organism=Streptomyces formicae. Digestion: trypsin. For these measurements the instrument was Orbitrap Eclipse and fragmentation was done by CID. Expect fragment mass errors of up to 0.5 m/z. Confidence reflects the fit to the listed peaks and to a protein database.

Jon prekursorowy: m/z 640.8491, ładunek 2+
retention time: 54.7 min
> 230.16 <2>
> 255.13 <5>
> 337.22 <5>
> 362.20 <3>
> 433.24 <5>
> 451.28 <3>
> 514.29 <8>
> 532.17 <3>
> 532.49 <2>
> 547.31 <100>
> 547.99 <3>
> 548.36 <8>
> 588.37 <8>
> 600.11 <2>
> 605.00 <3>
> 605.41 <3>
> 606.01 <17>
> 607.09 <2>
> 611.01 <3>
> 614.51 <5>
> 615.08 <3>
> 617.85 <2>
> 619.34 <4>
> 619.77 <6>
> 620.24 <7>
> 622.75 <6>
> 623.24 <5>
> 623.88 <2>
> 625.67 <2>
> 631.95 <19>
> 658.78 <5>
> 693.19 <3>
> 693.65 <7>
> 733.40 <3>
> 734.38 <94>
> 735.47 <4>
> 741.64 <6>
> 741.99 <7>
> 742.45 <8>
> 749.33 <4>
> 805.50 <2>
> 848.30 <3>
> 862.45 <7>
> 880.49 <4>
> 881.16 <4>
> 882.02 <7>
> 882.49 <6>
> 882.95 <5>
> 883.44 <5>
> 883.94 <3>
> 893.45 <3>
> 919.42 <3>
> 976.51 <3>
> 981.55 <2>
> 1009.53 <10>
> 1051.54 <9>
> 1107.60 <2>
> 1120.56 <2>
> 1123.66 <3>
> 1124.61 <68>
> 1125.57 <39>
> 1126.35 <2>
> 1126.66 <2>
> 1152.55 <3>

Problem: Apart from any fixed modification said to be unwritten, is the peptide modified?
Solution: Yes, it bears a TMTpro tag on the N-terminus.

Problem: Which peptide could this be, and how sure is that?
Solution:
  [TMTpro]-GAVSDAGFPR, probability 0.99

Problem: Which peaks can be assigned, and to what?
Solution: 547.31 = y5; 734.38 = b5; 631.95 = prec-H2O^2; 1009.53 = b8; 514.29 = b3-H2O; 862.45 = b7; 433.24 = b2; 255.13 = y2-NH3; 749.33 = y7; 619.34 = b4; 735.47 = b5 M+1; 919.42 = y9; 362.20 = b1; 532.49 = b3; 805.50 = b6; 981.55 = a8

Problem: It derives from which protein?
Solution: Multifunctional fusion protein (secF, A0A291Q185), residues 518 to 527.

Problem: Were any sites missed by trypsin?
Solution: Count: 0.

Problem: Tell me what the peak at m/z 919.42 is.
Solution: Ion: y9. m/z: 919.42. Corresponds to the last 9 residues (AVSDAGFPR), charge 1+.

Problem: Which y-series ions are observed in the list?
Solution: y5, y7 and y9.